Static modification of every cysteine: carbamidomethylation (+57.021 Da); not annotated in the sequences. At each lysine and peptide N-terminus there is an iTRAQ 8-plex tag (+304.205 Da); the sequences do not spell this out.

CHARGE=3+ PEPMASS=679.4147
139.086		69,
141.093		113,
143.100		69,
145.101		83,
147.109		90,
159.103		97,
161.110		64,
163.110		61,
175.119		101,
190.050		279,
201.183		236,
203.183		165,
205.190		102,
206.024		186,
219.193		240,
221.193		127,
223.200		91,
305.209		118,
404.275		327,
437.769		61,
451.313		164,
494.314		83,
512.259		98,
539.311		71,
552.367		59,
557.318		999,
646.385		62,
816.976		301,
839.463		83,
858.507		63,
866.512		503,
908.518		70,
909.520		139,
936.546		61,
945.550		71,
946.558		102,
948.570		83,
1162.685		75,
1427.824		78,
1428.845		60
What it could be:
* VGTVGRPLIGTETK [0.90]
Monoisotopic mass: 2035.2251 Da
Bonds covered: 5 of 13
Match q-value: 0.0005
Species: Phaeodactylum tricornutum
Fragment matches: 305.209 -> whole tag | 404.275 -> b(1) | 437.769 -> b(6)++ | 451.313 -> y(1) | 552.367 -> y(2) | 816.976 -> y(13)++ | 839.463 -> y(5) | 1162.685 -> y(8)

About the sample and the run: The sample originates from Phaeodactylum tricornutum. Conditions of this sample: material: cells. Protein cleavage by trypsin. Data acquired on LTQ Orbitrap Velos.